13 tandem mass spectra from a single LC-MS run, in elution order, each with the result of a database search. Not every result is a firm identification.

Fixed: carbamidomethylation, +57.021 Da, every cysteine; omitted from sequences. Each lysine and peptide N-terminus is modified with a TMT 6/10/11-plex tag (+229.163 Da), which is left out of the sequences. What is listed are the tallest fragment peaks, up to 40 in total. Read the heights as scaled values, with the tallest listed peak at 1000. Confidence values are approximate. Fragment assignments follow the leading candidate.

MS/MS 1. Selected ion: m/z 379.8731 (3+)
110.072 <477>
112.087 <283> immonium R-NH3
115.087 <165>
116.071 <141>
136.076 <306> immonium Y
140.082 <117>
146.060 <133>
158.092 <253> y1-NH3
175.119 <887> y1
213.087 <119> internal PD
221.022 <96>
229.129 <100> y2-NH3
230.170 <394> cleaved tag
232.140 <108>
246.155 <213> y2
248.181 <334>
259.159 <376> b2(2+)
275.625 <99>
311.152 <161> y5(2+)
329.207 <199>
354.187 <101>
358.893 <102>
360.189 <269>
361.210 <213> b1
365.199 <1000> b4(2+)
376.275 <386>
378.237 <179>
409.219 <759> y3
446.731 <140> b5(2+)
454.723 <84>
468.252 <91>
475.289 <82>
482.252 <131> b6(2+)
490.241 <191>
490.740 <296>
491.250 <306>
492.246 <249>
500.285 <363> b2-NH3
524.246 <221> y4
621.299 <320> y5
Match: MRPDYAR - 0.99
PTMs: only the fixed ones | Cleavages seen: 6 of 6 | Measured neutral mass: 1136.597 Da

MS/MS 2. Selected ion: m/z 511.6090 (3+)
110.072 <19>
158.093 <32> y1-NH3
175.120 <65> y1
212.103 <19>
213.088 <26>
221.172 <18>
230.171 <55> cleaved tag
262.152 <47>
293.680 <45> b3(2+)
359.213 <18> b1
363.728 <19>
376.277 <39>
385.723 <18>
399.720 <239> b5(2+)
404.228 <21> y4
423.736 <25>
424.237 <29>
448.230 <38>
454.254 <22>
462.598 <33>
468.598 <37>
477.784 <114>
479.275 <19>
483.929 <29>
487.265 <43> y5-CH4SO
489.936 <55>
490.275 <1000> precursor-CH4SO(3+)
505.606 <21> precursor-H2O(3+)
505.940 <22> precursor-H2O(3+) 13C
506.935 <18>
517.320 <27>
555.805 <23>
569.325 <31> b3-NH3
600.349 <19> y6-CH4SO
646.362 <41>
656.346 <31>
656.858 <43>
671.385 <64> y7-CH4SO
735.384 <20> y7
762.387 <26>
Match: EARPDAIM(ox)ATGR - 0.90
PTMs: oxidation on M8 | Cleavages seen: 5 of 11 | Measured neutral mass: 1531.805 Da

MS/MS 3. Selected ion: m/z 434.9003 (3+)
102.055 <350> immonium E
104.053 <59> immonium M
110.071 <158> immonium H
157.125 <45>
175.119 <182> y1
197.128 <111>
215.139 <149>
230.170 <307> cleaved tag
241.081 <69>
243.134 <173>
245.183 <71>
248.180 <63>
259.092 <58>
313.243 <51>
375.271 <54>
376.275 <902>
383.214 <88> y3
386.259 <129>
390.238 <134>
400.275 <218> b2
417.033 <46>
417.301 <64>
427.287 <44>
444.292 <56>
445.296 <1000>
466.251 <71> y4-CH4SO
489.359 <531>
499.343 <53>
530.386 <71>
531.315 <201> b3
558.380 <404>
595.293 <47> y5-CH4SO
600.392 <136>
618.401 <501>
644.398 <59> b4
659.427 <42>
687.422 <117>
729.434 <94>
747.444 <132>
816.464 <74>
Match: AVMLEM(ox)AHR - 0.90
PTMs: oxidation on M6 | Cleavages seen: 5 of 8 | Measured neutral mass: 1301.679 Da

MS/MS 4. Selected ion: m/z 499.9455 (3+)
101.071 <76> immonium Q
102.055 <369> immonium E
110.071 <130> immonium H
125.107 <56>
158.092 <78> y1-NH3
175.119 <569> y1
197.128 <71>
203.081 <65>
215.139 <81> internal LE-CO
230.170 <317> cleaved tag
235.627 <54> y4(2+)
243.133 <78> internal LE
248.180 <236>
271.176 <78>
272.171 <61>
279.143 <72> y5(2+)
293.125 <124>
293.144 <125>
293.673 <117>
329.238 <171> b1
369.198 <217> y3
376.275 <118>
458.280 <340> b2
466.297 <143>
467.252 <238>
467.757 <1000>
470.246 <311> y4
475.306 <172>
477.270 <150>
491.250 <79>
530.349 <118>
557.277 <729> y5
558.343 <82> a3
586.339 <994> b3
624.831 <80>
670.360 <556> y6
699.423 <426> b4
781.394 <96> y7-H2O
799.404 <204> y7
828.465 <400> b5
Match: VEQLELSTGHR - 0.99
PTMs: only the fixed ones | Cleavages seen: 9 of 10 | Organism: Oceanidesulfovibrio marinus | Measured neutral mass: 1496.815 Da

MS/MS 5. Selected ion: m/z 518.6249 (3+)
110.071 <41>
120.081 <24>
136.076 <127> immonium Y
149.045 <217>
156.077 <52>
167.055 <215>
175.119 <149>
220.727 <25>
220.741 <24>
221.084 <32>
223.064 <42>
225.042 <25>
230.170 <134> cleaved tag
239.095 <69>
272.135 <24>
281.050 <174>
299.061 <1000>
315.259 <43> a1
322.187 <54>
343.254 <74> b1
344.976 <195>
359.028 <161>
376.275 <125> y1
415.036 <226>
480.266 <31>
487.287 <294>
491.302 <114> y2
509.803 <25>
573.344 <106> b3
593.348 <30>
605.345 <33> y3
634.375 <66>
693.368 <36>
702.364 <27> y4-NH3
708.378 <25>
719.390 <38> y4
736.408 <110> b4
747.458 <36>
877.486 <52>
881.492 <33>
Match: ITEYVNNDK - 0.99
PTMs: only the fixed ones | Cleavages seen: 7 of 8 | Organism: Oceanidesulfovibrio marinus | Measured neutral mass: 1552.853 Da

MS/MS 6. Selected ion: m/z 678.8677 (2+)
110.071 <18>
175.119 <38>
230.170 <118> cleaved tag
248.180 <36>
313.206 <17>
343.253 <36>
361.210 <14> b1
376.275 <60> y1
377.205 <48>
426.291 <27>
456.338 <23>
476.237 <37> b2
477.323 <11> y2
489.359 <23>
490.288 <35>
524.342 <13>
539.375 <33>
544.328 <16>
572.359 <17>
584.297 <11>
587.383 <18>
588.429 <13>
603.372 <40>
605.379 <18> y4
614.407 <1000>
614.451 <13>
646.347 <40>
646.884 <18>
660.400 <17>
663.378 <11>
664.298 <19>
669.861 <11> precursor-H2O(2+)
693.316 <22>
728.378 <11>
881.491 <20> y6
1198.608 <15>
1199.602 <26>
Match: MDFEGATK - 0.90
PTMs: only the fixed ones | Cleavages seen: 5 of 7 | Organism: Oceanidesulfovibrio marinus | Measured neutral mass: 1355.721 Da

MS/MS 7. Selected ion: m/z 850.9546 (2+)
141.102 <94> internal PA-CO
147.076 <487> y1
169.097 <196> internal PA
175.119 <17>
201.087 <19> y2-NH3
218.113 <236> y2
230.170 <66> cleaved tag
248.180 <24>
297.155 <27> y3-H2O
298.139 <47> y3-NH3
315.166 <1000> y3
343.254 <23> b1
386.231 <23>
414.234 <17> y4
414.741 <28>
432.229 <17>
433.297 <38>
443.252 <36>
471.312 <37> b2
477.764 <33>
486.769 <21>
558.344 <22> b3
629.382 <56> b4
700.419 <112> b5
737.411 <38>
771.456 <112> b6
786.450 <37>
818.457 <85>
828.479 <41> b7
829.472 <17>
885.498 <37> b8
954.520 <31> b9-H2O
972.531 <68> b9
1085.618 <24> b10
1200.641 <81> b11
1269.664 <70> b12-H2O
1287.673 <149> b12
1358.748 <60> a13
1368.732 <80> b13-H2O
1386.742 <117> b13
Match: LQSAAAGGSLDSVPAQ - 0.99
PTMs: only the fixed ones | Cleavages seen: 15 of 15 | Measured neutral mass: 1699.895 Da

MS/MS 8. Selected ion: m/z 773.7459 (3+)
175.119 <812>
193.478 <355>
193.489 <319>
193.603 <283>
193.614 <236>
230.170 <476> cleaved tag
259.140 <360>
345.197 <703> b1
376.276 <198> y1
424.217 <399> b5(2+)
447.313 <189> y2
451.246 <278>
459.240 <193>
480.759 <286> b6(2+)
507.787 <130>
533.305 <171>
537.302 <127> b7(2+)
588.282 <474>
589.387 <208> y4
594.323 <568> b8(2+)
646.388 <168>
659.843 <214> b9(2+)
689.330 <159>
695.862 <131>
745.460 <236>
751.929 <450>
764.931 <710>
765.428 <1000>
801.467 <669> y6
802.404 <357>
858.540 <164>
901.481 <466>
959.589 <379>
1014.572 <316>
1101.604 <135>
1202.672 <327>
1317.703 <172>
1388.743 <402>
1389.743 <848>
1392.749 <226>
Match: DHIHDLLNMAEPDAAAK - 0.99
PTMs: only the fixed ones | Cleavages seen: 10 of 16 | Organism: Oceanidesulfovibrio marinus | Measured neutral mass: 2318.216 Da
Probable co-eluting peptide: DNETIVISGLTR [z=2] - 175.119 [y1], 459.240 [b2], 533.305 [y5], 588.282 [b3], 646.388 [y6], 689.330 [b4], 745.460 [y7], 858.540 [y8], 901.481 [b6], 959.589 [y9], 1014.572 [b7], 1101.604 [b8], 1202.672 [y11]

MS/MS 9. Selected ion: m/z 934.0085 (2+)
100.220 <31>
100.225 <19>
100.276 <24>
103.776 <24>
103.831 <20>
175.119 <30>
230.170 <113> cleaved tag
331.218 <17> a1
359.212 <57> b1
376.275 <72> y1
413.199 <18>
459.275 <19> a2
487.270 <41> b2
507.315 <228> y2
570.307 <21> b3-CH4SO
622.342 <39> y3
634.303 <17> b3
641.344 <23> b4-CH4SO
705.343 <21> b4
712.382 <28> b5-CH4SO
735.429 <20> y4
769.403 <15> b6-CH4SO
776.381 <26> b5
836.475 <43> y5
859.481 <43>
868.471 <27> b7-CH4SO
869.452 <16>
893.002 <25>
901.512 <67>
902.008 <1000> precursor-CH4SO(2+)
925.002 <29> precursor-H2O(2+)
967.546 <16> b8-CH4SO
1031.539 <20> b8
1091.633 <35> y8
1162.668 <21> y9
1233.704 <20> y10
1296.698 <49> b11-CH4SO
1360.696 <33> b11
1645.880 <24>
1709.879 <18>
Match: EQM(ox)AAGVVTLDMK - 0.99
PTMs: oxidation on M3 | Cleavages seen: 10 of 12 | Organism: Oceanidesulfovibrio marinus | Measured neutral mass: 1866.002 Da

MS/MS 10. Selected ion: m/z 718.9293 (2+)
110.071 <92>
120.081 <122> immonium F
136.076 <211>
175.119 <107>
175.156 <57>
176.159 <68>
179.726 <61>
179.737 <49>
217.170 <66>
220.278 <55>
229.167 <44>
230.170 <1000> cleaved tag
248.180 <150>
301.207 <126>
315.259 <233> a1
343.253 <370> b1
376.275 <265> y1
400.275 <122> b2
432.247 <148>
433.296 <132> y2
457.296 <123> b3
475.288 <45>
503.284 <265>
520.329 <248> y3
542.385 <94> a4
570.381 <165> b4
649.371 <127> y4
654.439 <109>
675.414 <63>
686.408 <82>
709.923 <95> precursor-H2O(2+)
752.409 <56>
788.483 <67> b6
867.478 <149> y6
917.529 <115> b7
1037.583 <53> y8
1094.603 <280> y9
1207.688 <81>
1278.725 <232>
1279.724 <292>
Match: IGGLFAESGK - 0.99
PTMs: only the fixed ones | Cleavages seen: 8 of 9 | Measured neutral mass: 1435.844 Da

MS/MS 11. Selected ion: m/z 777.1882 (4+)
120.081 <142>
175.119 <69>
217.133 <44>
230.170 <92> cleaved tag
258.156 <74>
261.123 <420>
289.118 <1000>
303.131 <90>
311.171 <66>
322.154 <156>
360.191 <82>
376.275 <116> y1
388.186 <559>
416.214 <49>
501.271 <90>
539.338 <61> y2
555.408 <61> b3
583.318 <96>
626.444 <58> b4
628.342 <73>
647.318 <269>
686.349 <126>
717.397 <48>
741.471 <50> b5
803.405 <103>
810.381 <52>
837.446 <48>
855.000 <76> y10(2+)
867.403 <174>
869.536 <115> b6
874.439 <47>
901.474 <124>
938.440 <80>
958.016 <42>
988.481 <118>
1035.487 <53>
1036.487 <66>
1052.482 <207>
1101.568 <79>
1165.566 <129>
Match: LIVADQIADDNPQKPVLMM(ox)YK - 0.50; alternatively LIVADQIADDNPQKPVLM(ox)MYK - 0.40
The peaks do not settle the modification site.
Measured neutral mass: 3104.724 Da

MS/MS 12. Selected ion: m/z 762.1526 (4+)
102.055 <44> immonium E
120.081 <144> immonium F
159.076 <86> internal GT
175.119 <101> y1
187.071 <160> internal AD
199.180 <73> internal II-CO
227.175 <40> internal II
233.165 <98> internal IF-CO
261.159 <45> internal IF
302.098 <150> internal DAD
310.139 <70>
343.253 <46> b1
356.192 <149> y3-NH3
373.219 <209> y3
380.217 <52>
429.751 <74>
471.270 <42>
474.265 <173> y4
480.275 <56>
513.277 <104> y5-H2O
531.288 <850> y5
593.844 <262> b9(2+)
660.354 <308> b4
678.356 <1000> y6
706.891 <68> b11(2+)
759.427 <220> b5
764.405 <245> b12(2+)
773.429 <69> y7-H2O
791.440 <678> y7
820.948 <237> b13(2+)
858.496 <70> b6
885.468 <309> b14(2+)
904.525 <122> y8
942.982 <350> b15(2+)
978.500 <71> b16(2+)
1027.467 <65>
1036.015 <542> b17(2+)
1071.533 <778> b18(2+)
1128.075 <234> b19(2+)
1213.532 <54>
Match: LMADVVTARPEDLEDADAIIFGTPTR - 0.99
PTMs: only the fixed ones | Cleavages seen: 19 of 25 | Measured neutral mass: 3044.581 Da

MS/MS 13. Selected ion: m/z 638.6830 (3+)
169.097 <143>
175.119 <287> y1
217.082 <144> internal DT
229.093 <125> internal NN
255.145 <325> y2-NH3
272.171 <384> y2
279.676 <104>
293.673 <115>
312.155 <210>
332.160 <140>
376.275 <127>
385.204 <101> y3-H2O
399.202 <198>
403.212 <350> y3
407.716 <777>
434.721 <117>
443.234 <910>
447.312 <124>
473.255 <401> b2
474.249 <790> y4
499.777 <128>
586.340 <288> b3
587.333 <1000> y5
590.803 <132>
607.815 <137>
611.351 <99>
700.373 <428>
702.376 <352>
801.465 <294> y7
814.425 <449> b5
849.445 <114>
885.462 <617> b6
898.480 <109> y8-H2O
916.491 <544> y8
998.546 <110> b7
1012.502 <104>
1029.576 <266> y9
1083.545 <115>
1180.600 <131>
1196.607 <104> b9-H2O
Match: QDLNNALDTLLAMPR - 0.99
PTMs: only the fixed ones | Cleavages seen: 11 of 14 | Measured neutral mass: 1913.027 Da

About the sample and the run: The sample was prepared from Oceanidesulfovibrio marinus. Experimental condition: run type: fraction series; strain: CS1; material: cells. Proteins were proteolysed with trypsin. Spectra were acquired by HCD fragmentation; the instrument was Q Exactive Plus.